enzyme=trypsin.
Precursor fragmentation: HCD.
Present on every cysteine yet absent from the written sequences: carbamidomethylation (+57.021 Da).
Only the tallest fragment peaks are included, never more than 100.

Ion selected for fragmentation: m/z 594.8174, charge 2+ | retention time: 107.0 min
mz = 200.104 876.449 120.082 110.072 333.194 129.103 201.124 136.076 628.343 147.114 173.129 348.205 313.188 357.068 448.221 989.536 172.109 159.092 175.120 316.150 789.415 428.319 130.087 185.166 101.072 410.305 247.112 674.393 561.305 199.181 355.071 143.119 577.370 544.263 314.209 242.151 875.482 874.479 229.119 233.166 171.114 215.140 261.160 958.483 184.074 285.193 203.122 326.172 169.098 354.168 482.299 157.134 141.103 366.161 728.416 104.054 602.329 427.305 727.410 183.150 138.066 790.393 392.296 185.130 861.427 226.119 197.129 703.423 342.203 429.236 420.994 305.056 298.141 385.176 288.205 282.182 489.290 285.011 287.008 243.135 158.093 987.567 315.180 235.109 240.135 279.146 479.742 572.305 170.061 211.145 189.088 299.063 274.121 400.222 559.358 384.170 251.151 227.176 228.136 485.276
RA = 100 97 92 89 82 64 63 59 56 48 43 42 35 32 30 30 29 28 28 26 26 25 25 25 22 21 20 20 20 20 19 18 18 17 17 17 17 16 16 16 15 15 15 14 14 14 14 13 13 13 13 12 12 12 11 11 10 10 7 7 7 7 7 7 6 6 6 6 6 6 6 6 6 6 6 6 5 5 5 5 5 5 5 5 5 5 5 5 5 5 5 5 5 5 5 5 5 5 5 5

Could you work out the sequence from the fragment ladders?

The precursor sits at m/z 594.8174 with charge 2+, so the neutral mass is 1187.620 Da.

y ladder (C-terminus first), start = water + proton (19.018):
y1 147.114: +128.096 = K
y2 333.194: +186.080 = W
y3 448.221: +115.027 = D
y4 561.305: +113.084 = L/I
y5 674.393: +113.088 = L/I
y6 789.415: +115.022 = D
y7 876.449: +87.034 = S
y8 989.536: +113.087 = L/I
Remainder from the last y ion to MH+: 199.09 = a gap that fits A + Q (order open)

For the b series, read from the N-terminus and start from a proton (1.007):
b2 200.104: +199.097 = a gap that fits A + Q (order open)
b3 313.188: +113.084 = L/I
b4 400.222: +87.034 = S

Sequence with mass gaps: [gap 199.097]LSDLLDWK. L stands for leucine or isoleucine, which have the same mass.

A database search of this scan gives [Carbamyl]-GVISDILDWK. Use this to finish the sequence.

The gap of 199.097 is [Carbamyl]-GV, calculated 199.096.
The peptide's calculated mass is 1187.619 Da.

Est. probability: 99%
Ions assigned:
y1-H2O+	129.103
y1-NH3+	130.087
y1+	147.114
W immonium	159.092
a2+	172.109
b2+	200.104
a3+	285.193
int ISD-H2O	298.141
b3+	313.188
y2-H2O+	315.180
int ISD	316.150
y2+	333.194
int DIL	342.203
b4+	400.222
int ISDI	429.236
y3+	448.221
y4+	561.305
y5+	674.393
y6+	789.415
y7+	876.449
y8+	989.536